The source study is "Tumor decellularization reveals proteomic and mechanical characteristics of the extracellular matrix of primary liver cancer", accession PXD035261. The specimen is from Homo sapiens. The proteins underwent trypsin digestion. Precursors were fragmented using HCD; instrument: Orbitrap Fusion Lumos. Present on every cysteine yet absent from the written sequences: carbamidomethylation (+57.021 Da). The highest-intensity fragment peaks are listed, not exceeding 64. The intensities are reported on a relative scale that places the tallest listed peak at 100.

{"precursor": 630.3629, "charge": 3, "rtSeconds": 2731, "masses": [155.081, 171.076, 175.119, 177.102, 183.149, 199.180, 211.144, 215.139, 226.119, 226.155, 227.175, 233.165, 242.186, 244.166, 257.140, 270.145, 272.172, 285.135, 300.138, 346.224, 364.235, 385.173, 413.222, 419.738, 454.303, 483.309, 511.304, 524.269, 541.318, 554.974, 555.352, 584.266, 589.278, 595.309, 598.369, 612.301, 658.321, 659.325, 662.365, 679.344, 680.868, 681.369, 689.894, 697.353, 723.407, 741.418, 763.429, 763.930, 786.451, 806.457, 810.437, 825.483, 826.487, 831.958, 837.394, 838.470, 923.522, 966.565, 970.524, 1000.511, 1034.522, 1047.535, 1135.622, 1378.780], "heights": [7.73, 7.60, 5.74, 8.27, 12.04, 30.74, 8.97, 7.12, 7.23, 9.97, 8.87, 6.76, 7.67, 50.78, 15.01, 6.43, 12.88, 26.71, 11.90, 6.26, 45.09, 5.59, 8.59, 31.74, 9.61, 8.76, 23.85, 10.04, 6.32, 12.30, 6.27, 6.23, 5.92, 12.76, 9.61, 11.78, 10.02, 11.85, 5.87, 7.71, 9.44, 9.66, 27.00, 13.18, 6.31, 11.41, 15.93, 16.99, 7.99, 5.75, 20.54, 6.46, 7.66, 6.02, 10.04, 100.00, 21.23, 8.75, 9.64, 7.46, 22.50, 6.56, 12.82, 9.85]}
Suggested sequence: LLHFPMALKPGETPLPK (99%)
Mods: none | Calculated monoisotopic mass: 1888.0645 Da | Explained intensity: 69% | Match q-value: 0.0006 | Protein match: Aldo-keto reductase family 1 member C4 (AKR1C4, P17516) | Residues: 115-131 | Organism: Homo sapiens | Neutral mass: 1888.067 Da | Termini: one end was not made by the enzyme
Interpreted peaks:
  155.081 internal-PG
  183.149 internal-PL-CO
  199.180 a2
  211.144 internal-PL
  226.155 y2-H2O
  227.175 b2
  242.186 internal-LK
  244.166 y2
  257.140 internal-HF-CO
  285.135 internal-HF
  300.138 internal-PMA
  346.224 b3-H2O
  364.235 b3
  385.173 internal-PGET
  413.222 internal-PMAL
  419.738 y8++
  454.303 y4
  483.309 a4
  511.304 b4
  541.318 internal-PMALK
  554.974 y15+++
  555.352 y5
  595.309 internal-PGETPL
  689.894 y13++
  723.407 y7-H2O
  741.418 y7
  763.429 y14++
  763.930 y14++ 13C
  810.437 b7
  831.958 y15++
  838.470 y8
  923.522 b8
  966.565 y9
  1378.780 y13